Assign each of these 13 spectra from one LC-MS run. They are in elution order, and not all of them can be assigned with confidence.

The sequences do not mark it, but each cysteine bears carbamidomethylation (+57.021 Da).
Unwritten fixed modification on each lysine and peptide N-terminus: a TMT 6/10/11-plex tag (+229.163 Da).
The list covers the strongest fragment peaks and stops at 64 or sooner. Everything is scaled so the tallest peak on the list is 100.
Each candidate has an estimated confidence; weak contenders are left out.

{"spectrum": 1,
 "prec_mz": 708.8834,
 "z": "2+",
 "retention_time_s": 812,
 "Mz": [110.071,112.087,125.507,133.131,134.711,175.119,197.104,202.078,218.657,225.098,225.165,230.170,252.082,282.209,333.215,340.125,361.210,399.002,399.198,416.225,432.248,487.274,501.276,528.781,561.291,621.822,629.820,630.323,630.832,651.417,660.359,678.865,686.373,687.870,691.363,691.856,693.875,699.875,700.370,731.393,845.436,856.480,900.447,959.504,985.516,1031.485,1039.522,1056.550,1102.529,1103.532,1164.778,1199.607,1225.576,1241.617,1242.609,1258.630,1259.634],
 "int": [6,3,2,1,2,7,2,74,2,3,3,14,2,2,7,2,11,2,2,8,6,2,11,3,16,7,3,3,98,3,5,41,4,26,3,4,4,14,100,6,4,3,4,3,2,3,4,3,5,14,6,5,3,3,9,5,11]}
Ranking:
- MAEVANRPSGR 0.90
Chemical formula: C55[13C]4H102N19[15N]O18S | Bonds covered: 8 of 10 | Stretches of unproven order: P8-G10
Fragment annotation: 175.119 = y1, 416.225 = y4, 686.373 = y6, 856.480 = y8, 985.516 = y9, 1056.550 = y10, 528.781 = y10(2+), 361.210 = b1, 432.248 = b2, 561.291 = b3, 660.359 = b4, 731.393 = b5, 845.436 = b6, 501.276 = b7(2+), 621.822 = b10(2+), 399.198 = y4-NH3, 1039.522 = y10-NH3, 333.215 = a1, 699.875 = precursor-H2O(2+), 700.370 = precursor-NH3(2+), 112.087 = imm R-NH3, 230.170 = intact tag

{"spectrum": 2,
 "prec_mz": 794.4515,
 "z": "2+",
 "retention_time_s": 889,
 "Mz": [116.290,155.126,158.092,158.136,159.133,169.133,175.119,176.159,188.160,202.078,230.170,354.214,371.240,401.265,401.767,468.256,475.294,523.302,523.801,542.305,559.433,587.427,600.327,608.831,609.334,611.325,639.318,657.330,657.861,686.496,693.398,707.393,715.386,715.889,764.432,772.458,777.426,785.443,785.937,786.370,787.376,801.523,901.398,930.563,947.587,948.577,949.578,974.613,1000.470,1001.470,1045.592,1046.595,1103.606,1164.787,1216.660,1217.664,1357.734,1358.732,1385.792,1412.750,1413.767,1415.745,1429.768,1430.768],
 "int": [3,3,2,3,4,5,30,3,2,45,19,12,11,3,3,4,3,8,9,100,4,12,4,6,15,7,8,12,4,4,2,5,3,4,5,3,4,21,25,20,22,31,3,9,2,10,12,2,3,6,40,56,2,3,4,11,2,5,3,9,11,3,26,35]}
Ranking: no reliable match

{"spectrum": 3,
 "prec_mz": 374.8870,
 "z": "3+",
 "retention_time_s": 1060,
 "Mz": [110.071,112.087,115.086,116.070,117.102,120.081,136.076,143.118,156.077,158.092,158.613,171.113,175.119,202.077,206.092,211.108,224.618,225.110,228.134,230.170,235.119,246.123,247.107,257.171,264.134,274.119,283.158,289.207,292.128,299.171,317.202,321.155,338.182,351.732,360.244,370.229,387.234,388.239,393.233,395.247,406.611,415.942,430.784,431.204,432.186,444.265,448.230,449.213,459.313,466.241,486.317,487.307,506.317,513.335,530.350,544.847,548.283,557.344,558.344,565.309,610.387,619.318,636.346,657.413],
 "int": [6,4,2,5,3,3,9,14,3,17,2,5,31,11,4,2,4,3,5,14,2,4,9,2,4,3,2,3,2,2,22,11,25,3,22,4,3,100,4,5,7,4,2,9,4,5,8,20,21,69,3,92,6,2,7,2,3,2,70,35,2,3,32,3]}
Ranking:
- SAVAVQYR 0.99
Chemical formula: C47[13C]4H84N13[15N]O14 | Bonds covered: 7 of 7 | Stretches of unproven order: none
Fragment annotation: 175.119 = y1, 338.182 = y2, 466.241 = y3, 565.309 = y4, 283.158 = y4(2+), 636.346 = y5, 317.202 = b1, 388.239 = b2, 487.307 = b3, 558.344 = b4, 657.413 = b5, 158.092 = y1-NH3, 321.155 = y2-NH3, 448.230 = y3-H2O, 449.213 = y3-NH3, 225.110 = y3-NH3(2+), 548.283 = y4-NH3, 619.318 = y5-NH3, 370.229 = b2-H2O, 289.207 = a1, 360.244 = a2, 459.313 = a3, 530.350 = a4, 143.118 = int. AV-CO, 171.113 = int. AV, 228.134 = int. VQ, 264.134 = int. QY-CO, 292.128 = int. QY, 299.171 = int. AVQ, 112.087 = imm R-NH3, 136.076 = imm Y, 230.170 = intact tag

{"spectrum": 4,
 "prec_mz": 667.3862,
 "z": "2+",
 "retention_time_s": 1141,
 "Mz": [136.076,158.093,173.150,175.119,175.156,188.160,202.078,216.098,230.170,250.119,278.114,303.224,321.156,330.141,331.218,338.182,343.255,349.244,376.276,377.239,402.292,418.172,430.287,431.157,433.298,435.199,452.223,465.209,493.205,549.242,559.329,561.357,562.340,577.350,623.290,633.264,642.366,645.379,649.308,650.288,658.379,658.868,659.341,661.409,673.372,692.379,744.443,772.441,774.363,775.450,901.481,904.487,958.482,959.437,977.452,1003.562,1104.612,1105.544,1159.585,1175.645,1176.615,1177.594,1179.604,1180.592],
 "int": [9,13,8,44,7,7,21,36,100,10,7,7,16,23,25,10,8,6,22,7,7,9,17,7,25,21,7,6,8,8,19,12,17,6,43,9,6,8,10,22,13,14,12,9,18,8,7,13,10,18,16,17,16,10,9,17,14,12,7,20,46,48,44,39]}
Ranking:
- TVENVEGK 0.90
Chemical formula: C52[13C]8H102N12[15N]2O19 | Bonds covered: 7 of 7 | Stretches of unproven order: none
Fragment annotation: 376.276 = y1, 433.298 = y2, 562.340 = y3, 661.409 = y4, 775.450 = y5, 904.487 = y6, 1003.562 = y7, 331.218 = b1, 430.287 = b2, 559.329 = b3, 673.372 = b4, 772.441 = b5, 901.481 = b6, 303.224 = a1, 402.292 = a2, 645.379 = a4, 744.443 = a5, 658.379 = precursor-H2O(2+), 230.170 = intact tag

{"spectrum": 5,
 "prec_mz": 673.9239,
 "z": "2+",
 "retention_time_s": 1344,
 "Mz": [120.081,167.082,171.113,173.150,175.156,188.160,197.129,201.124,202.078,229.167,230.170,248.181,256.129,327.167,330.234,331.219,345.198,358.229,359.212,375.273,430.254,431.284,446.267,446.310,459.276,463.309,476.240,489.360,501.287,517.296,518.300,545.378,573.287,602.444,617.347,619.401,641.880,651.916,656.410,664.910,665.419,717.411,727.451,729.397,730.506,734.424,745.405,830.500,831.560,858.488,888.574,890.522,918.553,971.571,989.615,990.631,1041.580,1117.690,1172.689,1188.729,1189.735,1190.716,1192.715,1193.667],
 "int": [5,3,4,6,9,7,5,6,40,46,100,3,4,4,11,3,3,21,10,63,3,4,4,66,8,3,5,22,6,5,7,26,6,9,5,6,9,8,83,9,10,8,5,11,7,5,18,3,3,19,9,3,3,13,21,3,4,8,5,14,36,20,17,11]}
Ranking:
- QTGTQIIK 0.90
Chemical formula: C54[13C]8H109N13[15N]2O17 | Bonds covered: 6 of 7 | Stretches of unproven order: G3-T4
Fragment annotation: 489.360 = y2, 602.444 = y3, 730.506 = y4, 888.574 = y6, 989.615 = y7, 358.229 = b1, 459.276 = b2, 617.347 = b4, 745.405 = b5, 858.488 = b6, 971.571 = b7, 330.234 = a1, 431.284 = a2, 717.411 = a5, 230.170 = intact tag

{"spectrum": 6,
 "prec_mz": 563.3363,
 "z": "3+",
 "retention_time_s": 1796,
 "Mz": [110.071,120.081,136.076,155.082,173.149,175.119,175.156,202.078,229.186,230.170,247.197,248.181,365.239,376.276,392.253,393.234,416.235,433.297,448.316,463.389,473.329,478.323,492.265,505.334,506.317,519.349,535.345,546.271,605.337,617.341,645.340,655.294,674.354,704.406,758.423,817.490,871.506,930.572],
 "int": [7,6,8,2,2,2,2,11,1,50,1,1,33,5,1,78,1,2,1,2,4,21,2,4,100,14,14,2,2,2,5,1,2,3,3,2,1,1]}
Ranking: unknown

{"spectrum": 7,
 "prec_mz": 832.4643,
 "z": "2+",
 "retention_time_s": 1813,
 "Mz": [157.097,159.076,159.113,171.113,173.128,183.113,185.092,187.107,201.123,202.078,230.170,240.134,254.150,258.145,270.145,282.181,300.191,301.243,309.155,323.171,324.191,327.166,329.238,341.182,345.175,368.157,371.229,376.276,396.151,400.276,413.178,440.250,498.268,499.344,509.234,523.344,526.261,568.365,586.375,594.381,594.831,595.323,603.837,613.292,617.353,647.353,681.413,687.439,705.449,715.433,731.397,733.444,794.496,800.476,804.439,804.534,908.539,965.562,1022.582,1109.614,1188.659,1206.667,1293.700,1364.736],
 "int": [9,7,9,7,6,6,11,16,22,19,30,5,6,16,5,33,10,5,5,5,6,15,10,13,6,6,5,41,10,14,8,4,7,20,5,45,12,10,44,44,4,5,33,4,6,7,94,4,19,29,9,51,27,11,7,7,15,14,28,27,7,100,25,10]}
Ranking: not identified

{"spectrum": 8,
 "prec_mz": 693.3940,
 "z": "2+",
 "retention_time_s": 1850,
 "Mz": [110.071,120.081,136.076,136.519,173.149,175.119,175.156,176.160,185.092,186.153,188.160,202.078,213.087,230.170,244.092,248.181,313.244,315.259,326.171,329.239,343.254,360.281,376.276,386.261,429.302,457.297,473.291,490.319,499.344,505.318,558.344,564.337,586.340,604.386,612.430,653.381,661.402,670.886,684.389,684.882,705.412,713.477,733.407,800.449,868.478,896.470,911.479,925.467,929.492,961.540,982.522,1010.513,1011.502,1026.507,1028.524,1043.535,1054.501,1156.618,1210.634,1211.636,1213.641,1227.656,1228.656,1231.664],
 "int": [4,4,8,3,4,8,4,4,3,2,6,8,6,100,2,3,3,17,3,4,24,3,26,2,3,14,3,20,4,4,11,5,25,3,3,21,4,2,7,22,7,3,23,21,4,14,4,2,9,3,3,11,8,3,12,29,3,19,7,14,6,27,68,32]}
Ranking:
- LNEFYNK 0.95
Chemical formula: C59[13C]8H102N12[15N]2O17 | Bonds covered: 6 of 6 | Stretches of unproven order: none
Fragment annotation: 376.276 = y1, 490.319 = y2, 653.381 = y3, 800.449 = y4, 929.492 = y5, 1043.535 = y6, 343.254 = b1, 457.297 = b2, 586.340 = b3, 733.407 = b4, 896.470 = b5, 1010.513 = b6, 473.291 = y2-NH3, 911.479 = y5-H2O, 1026.507 = y6-NH3, 315.259 = a1, 429.302 = a2, 558.344 = a3, 705.412 = a4, 868.478 = a5, 982.522 = a6, 684.389 = precursor-H2O(2+), 684.882 = precursor-NH3(2+), 244.092 = int. NE, 120.081 = imm F, 136.076 = imm Y, 230.170 = intact tag

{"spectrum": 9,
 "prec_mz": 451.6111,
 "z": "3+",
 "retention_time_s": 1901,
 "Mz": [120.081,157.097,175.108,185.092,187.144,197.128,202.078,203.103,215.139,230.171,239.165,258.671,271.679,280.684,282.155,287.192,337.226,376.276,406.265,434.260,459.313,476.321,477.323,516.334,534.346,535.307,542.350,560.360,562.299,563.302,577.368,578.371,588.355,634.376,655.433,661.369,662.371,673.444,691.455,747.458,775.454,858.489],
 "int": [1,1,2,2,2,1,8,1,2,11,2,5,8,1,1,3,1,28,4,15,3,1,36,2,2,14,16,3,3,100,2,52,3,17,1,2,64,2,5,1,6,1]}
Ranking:
- GFEVITTK 0.99
Chemical formula: C57[13C]8H107N11[15N]2O17 | Bonds covered: 7 of 7 | Stretches of unproven order: none
Fragment annotation: 376.276 = y1, 477.323 = y2, 239.165 = y2(2+), 578.371 = y3, 691.455 = y4, 287.192 = b1, 434.260 = b2, 563.302 = b3, 662.371 = b4, 775.454 = b5, 459.313 = y2-H2O, 560.360 = y3-H2O, 280.684 = y3-H2O(2+), 673.444 = y4-H2O, 337.226 = y4-H2O(2+), 858.489 = b6-H2O, 406.265 = a2, 535.307 = a3, 634.376 = a4, 747.458 = a5, 175.108 = int. TT-CO, 185.092 = int. TT-H2O, 187.144 = int. IT-CO, 197.128 = int. IT-H2O, 203.103 = int. TT, 215.139 = int. IT, 120.081 = imm F, 230.171 = intact tag

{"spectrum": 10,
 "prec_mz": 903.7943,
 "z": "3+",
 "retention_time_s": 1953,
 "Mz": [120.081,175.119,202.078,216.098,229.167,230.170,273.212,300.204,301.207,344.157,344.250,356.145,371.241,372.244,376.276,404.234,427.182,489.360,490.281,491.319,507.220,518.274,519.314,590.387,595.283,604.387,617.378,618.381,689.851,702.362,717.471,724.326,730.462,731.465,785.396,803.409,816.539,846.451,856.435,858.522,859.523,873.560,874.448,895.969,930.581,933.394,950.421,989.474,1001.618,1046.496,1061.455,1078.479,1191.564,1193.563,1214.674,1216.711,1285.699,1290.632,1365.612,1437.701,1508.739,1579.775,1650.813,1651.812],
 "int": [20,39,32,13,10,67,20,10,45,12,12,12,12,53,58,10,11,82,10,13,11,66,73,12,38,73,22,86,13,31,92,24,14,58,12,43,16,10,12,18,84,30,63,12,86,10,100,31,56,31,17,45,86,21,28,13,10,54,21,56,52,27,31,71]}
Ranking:
- SSNPSTADGFGDQSQAGGVIDLK 0.99
Chemical formula: C109[13C]8H187N29[15N]2O42 | Bonds covered: 18 of 22 | Stretches of unproven order: S1-S2, P4-S5, G11-D12, S14-Q15
Fragment annotation: 376.276 = y1, 489.360 = y2, 604.387 = y3, 717.471 = y4, 816.539 = y5, 873.560 = y6, 930.581 = y7, 1001.618 = y8, 1216.711 = y10, 404.234 = b2, 518.274 = b3, 702.362 = b5, 803.409 = b6, 874.448 = b7, 989.474 = b8, 1046.496 = b9, 1193.563 = b10, 1365.612 = b12, 785.396 = b6-H2O, 856.435 = b7-H2O, 490.281 = a3, 846.451 = a7, 344.157 = int. QSQ, 120.081 = imm F, 230.170 = intact tag

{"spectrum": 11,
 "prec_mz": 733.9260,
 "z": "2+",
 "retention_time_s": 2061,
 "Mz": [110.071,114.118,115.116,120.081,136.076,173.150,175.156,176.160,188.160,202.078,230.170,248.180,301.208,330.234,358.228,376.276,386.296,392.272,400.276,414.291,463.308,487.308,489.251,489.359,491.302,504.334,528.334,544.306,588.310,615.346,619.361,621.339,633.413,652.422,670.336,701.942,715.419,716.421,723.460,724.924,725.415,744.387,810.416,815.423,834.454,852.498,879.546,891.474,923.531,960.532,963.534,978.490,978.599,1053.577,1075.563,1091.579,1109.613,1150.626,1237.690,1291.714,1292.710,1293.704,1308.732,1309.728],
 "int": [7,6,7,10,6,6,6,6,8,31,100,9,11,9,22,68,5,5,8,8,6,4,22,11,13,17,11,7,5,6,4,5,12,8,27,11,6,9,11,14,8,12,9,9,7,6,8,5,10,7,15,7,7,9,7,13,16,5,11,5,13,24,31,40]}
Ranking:
- QWAEAYLK 0.95
Chemical formula: C64[13C]8H109N13[15N]2O17 | Bonds covered: 7 of 7 | Stretches of unproven order: none
Fragment annotation: 376.276 = y1, 489.359 = y2, 652.422 = y3, 723.460 = y4, 852.498 = y5, 923.531 = y6, 1109.613 = y7, 358.228 = b1, 544.306 = b2, 615.346 = b3, 744.387 = b4, 815.423 = b5, 978.490 = b6, 1091.579 = b7, 330.234 = a1, 724.924 = precursor-H2O(2+), 725.415 = precursor-NH3(2+), 136.076 = imm Y, 230.170 = intact tag

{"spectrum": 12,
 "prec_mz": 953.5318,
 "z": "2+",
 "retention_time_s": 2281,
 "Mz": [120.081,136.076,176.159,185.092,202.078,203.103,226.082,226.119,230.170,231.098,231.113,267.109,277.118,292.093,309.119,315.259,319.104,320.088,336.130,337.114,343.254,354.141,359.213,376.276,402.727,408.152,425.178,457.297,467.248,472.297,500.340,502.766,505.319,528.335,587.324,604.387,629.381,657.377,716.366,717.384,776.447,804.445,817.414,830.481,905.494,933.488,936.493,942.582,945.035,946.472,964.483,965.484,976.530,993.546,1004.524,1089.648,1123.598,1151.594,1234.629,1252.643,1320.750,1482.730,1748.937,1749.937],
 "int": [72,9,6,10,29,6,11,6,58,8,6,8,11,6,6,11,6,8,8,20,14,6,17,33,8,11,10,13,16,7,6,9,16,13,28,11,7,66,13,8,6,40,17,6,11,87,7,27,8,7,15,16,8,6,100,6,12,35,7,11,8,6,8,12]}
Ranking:
- ELDETFPQLVEK 0.99
Chemical formula: C81[13C]8H142N16[15N]2O27 | Bonds covered: 9 of 11 | Stretches of unproven order: P7-L9
Fragment annotation: 376.276 = y1, 505.319 = y2, 604.387 = y3, 942.582 = y6, 1089.648 = y7, 359.213 = b1, 472.297 = b2, 587.324 = b3, 716.366 = b4, 817.414 = b5, 964.483 = b6, 946.472 = b6-H2O, 936.493 = a6, 120.081 = imm F, 230.170 = intact tag, 965.484 = b6+i

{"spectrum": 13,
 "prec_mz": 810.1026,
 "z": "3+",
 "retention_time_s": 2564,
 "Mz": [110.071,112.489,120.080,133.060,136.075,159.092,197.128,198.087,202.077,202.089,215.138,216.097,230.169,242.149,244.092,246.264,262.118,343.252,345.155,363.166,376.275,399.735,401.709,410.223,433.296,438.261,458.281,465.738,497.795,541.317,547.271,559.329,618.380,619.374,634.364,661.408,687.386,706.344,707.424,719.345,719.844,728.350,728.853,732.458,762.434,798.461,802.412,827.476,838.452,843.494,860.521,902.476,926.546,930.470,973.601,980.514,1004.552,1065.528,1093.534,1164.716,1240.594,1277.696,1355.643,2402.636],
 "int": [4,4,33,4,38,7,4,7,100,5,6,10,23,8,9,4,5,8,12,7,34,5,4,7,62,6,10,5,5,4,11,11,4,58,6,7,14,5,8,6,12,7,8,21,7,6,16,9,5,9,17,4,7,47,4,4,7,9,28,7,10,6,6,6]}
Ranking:
- DLTQDQYFNTLQLWGK 0.99
Chemical formula: C106[13C]8H172N24[15N]2O32 | Bonds covered: 13 of 15 | Stretches of unproven order: D1-L2, N9-T10
Fragment annotation: 376.275 = y1, 433.296 = y2, 619.374 = y3, 732.458 = y4, 860.521 = y5, 973.601 = y6, 458.281 = b2, 559.329 = b3, 687.386 = b4, 802.412 = b5, 930.470 = b6, 1093.534 = b7, 1240.594 = b8, 843.494 = y5-NH3, 541.317 = b3-H2O, 902.476 = a6, 197.128 = int. LT-H2O, 198.087 = int. NT-H2O, 215.138 = int. LT, 216.097 = int. NT, 242.149 = int. LQ, 244.092 = int. QD, 262.118 = int. FN, 345.155 = int. FNT-H2O, 363.166 = int. FNT, 120.080 = imm F, 136.075 = imm Y, 159.092 = imm W, 230.169 = intact tag

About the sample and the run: The sample comes from Chryseobacterium sp. P567. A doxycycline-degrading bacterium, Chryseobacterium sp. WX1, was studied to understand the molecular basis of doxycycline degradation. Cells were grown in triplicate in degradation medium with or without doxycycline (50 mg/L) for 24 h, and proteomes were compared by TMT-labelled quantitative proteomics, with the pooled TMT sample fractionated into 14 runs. Experimental condition: strain: WX1; material: cells; time: 24 h; medium: doxycycline degradation medium. Protease: trypsin. Mass spectrometer Orbitrap Exploris 480, fragmentation HCD.